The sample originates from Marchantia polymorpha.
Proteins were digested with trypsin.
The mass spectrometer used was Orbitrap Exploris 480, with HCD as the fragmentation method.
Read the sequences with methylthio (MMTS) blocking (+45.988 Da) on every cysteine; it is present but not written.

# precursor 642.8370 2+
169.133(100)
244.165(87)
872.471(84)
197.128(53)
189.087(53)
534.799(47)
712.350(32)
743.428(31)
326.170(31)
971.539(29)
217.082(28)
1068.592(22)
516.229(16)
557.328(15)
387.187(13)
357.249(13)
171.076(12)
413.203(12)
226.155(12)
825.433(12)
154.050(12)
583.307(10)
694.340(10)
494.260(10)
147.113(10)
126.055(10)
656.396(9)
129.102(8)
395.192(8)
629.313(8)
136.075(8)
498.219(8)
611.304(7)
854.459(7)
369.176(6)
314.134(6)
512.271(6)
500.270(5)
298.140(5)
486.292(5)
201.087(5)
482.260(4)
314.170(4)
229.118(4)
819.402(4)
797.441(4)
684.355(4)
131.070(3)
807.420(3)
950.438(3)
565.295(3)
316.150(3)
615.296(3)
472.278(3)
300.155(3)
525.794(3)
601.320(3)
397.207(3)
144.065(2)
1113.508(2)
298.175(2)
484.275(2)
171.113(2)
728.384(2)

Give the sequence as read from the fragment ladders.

Since the precursor at m/z 642.8370 has charge 2+, its neutral mass is 1283.659 Da.

From the C-terminus, the y series, with water plus one proton (19.018) as its origin:
y1 147.113: +128.095 = K
y2 244.165: +97.052 = P
y3 357.249: +113.084 = L/I
y4 486.292: +129.043 = E
y5 557.328: +71.036 = A
y6 656.396: +99.068 = V
y7 743.428: +87.032 = S
y8 872.471: +129.043 = E
y9 971.539: +99.068 = V
y10 1068.592: +97.053 = P
Difference between MH+ and the last y ion: 216.07 = a mass that would fit D + T, or E + S

b series from the N-terminal end, starting value H+ (1.007):
b2 217.082: +216.075 = a mass that would fit D + T, or E + S
b3 314.134: +97.052 = P
b4 413.203: +99.069 = V

That gives {216.075}PVESVAELPK; these steps do not settle the rest. Any L could be I.

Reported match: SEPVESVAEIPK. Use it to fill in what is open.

216.075 Da is SE, whose residues add up to 216.075.
Total: 1283.661 Da calculated, 1283.659 Da from the precursor.

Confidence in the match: very high
Ions assigned:
y1-H2O 129.102
y1 147.113
internal PV-CO 169.133
internal VA 171.113
a2 189.087
internal PV 197.128
internal AE 201.087
b2 217.082
y2-H2O 226.155
internal VE 229.118
y2 244.165
internal VES-H2O 298.140
internal VAE 300.155
b3 314.134
internal AEI 314.170
internal VES 316.150
internal EPV 326.170
y3 357.249
internal ESVA 387.187
b4-H2O 395.192
b4 413.203
y4 486.292
internal PVESV 512.271
y10-H2O^2 525.794
y10^2 534.799
y5 557.328
internal PVESVA 583.307
y6 656.396
y7 743.428
y8-H2O 854.459
y8 872.471
y9 971.539
y10 1068.592